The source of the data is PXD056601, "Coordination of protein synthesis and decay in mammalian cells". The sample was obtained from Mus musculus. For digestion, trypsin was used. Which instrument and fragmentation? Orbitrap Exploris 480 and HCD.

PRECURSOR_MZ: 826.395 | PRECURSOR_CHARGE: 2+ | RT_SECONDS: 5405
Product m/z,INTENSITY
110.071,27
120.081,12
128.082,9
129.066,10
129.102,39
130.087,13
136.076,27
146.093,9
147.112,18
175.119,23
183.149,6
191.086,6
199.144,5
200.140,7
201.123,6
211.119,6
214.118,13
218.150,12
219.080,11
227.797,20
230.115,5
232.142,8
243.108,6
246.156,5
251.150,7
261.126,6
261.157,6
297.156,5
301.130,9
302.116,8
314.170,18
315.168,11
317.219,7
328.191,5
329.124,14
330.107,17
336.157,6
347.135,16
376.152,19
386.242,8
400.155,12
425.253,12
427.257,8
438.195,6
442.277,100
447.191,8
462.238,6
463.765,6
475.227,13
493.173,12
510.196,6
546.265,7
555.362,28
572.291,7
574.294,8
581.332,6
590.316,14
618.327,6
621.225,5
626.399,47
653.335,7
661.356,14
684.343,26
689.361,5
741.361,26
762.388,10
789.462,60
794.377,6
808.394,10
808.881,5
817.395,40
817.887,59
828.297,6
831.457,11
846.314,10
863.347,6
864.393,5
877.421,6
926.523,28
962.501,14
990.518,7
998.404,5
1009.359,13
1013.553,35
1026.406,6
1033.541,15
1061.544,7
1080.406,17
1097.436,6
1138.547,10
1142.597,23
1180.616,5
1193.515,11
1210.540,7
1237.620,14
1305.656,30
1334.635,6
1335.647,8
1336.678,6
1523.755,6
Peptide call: QW(+31.99)YESHYALPLGR, probability 90%
Modifications: dioxidation on W2 | Elemental formula: C76H106N20O22 | Theoretical neutral mass: 1650.7791 Da | Share of listed intensity explained: 50% | Bonds covered: 10 of 12 | Protein: Small ribosomal subunit protein eS8 (Rps8, P62242) | Residues: 111-123 | Residues the ladder does not order: Q1-W2, P10-L11
Ion assignments:
* 175.119 = y1
* 232.142 = y2
* 442.277 = y4
* 555.362 = y5
* 626.399 = y6
* 789.462 = y7
* 926.523 = y8
* 463.765 = y8++
* 1013.553 = y9
* 1142.597 = y10
* 1305.656 = y11
* 653.335 = y11++
* 347.135 = b2
* 510.196 = b3
* 1026.406 = b7
* 1097.436 = b8
* 425.253 = y4-NH3
* 329.124 = b2-H2O
* 330.107 = b2-NH3
* 493.173 = b3-NH3
* 621.225 = b4-H2O
* 846.314 = b6-NH3
* 1080.406 = b8-NH3
* 998.404 = a7
* 817.395 = parent-H2O++
* 817.887 = parent-NH3++
* 301.130 = int. HY
* 110.071 = immonium H
* 136.076 = immonium Y